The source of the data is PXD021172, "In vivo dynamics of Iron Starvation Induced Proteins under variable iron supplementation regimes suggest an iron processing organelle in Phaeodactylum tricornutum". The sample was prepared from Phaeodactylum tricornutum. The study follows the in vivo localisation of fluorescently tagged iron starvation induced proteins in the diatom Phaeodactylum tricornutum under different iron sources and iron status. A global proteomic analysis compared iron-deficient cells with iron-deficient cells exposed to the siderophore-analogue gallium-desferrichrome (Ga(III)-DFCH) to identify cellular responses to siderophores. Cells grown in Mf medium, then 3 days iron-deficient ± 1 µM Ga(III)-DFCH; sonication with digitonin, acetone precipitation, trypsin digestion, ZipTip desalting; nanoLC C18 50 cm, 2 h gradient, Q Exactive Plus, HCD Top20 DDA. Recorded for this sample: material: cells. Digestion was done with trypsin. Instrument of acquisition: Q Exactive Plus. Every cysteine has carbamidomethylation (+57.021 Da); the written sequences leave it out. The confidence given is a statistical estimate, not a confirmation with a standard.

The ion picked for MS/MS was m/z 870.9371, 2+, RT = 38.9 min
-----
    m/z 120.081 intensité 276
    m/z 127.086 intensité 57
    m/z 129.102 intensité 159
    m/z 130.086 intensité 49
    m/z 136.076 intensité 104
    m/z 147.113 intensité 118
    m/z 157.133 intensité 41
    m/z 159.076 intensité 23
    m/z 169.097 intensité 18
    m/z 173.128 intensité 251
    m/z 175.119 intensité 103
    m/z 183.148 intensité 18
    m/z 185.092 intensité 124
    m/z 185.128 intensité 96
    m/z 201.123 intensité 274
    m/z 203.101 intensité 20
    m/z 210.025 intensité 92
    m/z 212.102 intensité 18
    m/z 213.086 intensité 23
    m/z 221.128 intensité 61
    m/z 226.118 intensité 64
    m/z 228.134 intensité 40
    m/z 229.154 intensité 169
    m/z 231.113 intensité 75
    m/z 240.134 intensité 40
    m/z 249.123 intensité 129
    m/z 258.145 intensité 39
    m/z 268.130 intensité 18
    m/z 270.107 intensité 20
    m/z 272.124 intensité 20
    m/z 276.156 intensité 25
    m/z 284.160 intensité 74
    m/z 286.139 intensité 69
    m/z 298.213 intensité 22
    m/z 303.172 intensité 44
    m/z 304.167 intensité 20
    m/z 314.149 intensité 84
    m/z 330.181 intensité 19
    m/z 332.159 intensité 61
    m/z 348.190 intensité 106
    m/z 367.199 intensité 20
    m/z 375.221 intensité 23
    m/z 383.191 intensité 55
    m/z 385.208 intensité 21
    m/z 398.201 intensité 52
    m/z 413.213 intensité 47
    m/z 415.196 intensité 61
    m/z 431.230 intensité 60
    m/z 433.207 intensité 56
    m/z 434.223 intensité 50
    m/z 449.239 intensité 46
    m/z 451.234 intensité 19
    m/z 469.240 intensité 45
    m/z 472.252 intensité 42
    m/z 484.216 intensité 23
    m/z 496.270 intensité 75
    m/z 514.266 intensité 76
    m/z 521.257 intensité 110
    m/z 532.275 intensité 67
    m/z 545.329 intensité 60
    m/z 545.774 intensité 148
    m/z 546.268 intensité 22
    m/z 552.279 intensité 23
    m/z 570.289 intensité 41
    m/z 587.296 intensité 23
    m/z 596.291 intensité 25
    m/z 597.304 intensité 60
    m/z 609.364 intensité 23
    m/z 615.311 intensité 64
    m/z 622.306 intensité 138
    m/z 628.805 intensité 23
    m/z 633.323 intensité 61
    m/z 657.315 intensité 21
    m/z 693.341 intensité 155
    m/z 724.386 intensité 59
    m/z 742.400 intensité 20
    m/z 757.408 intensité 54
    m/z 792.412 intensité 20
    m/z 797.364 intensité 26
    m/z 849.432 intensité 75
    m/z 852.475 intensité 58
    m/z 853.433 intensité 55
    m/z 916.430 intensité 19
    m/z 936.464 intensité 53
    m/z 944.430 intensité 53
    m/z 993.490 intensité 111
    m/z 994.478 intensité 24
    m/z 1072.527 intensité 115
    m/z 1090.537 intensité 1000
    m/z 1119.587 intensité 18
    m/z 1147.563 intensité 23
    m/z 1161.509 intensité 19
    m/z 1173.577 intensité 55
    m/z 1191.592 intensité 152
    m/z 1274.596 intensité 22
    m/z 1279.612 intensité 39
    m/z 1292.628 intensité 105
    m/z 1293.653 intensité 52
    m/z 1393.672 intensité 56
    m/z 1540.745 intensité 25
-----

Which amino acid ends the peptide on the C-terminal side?
Lysine, i.e. K.

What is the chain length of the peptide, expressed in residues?
The peptide is 18 residues long.

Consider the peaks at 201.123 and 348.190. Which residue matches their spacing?
The gap comes to 147.067. The residue that fits is phenylalanine (F), residue mass 147.068.

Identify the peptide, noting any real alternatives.
SIFTTTPGSGVATSGTEK
How sure: 0.99
Lower-ranked matches: none

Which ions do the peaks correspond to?
y1 = 147.113, y2 = 276.156, y4 = 434.223, y5 = 521.257, y6 = 622.306, y7 = 693.341, y8 = 792.412, y9 = 849.432, y10 = 936.464, y11 = 993.490, y12 = 1090.537, y12^2 = 545.774, y13 = 1191.592, y13^2 = 596.291, y14 = 1292.628, y15 = 1393.672, y16 = 1540.745, b2 = 201.123, b3 = 348.190, b4 = 449.239, b12 = 1119.587, y1-H2O = 129.102, y1-NH3 = 130.086, y2-H2O = 258.145, y12-H2O = 1072.527, y13-H2O = 1173.577, y13-H2O^2 = 587.296, b3-H2O = 330.181, b4-H2O = 431.230, b5-H2O = 532.275, b6-H2O = 633.323, a2 = 173.128, int(GT) = 159.076, int(TT-H2O) = 185.092, int(TT) = 203.101, int(FT-CO) = 221.128, int(GVA) = 228.134, int(FT-H2O) = 231.113, int(FT) = 249.123, int(PGSGV) = 398.201, int(PGSGVA) = 469.240, Imm-F = 120.081